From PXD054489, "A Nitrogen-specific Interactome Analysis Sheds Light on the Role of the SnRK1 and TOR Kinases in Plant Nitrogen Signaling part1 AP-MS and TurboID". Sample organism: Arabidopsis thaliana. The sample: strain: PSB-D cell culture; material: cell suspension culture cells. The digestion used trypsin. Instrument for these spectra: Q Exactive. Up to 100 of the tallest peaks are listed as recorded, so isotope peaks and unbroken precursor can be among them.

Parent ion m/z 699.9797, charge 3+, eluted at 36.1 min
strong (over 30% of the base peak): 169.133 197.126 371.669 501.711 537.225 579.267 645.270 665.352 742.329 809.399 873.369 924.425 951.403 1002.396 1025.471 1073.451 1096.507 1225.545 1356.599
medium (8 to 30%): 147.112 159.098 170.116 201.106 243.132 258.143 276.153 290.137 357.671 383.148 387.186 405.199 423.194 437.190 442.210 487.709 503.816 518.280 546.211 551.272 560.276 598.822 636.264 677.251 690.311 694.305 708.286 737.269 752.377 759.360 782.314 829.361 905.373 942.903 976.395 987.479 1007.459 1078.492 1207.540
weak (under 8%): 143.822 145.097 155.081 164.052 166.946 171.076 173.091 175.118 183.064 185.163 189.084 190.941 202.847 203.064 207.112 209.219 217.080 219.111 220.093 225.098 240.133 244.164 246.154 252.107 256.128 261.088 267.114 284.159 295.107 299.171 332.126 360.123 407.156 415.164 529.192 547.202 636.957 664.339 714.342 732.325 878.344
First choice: PVMNHYMEATDGSFIEEK
Probability: 0.99
Chemical formula: C91H136N22O31S2; Matched intensity: 81%; Residues the ladder does not order: P1-V2, M3-N4
Labelled peaks: 147.112 is y1; 276.153 is y2; 405.199 is y3; 518.280 is y4; 665.352 is y5; 752.377 is y6; 809.399 is y7; 924.425 is y8; 1025.471 is y9; 1096.507 is y10; 1225.545 is y11; 1356.599 is y12; 951.403 is y16++; 197.126 is b2; 442.210 is b4; 579.267 is b5; 290.137 is b5++; 742.329 is b6; 371.669 is b6++; 873.369 is b7; 437.190 is b7++; 1002.396 is b8; 501.711 is b8++; 1073.451 is b9; 537.225 is b9++; 645.270 is b11++; 976.395 is b17++; 258.143 is y2-H2O; 387.186 is y3-H2O; 1007.459 is y9-H2O; 1078.492 is y10-H2O; 1207.540 is y11-H2O; 942.903 is y16-NH3++; 636.264 is b11-H2O++; 708.286 is b13-H2O++; 782.314 is b14-NH3++; 169.133 is a2; 551.272 is a5; 694.305 is prec-NH3+++; 145.097 is internal AT-CO; 155.081 is internal AT-H2O; 173.091 is internal AT; 189.084 is internal TD-CO; 217.080 is internal TD; 243.132 is internal IE; 252.107 is internal NH; 261.088 is internal ME; 267.114 is internal YM-CO; 295.107 is internal YM; 332.126 is internal MEA; 383.148 is internal MNH; 407.156 is internal DGSF; 546.211 is internal MNHY